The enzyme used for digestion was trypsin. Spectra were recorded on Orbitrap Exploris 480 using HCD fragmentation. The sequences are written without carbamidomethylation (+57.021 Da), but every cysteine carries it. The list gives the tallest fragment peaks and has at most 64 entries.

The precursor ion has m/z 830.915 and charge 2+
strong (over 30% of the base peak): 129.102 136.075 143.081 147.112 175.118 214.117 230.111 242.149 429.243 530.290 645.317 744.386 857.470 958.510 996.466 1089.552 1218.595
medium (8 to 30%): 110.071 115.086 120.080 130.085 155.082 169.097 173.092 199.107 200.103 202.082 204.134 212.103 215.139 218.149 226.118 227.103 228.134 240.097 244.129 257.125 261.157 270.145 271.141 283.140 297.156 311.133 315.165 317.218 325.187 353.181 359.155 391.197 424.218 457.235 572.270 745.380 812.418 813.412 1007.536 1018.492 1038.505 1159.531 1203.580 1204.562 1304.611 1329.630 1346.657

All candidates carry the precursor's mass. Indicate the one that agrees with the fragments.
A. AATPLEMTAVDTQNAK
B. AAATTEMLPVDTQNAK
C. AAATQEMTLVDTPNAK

AAATQEMTLVDTPNAK, choice C.

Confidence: confident, 99%
Fragment matches: {"a2": 115.086, "y1-H2O": 129.102, "y1-NH3": 130.085, "b2": 143.081, "y1": 147.112, "internal-AT-H2O": 155.082, "internal-AT": 173.092, "internal-TP": 199.107, "internal-PN": 212.103, "b3": 214.117, "internal-TL": 215.139, "y2": 218.149, "internal-AAT-H2O": 226.118, "internal-TQ": 230.111, "internal-AAT": 244.129, "internal-PNA": 283.140, "b4-H2O": 297.156, "b4": 315.165, "internal-TQE": 359.155, "y4": 429.243, "y5": 530.290, "b6": 572.270, "y6": 645.317, "y7": 744.386, "y8": 857.470, "y9": 958.510, "y10": 1089.552, "y11": 1218.595, "b13": 1329.630, "y12": 1346.657}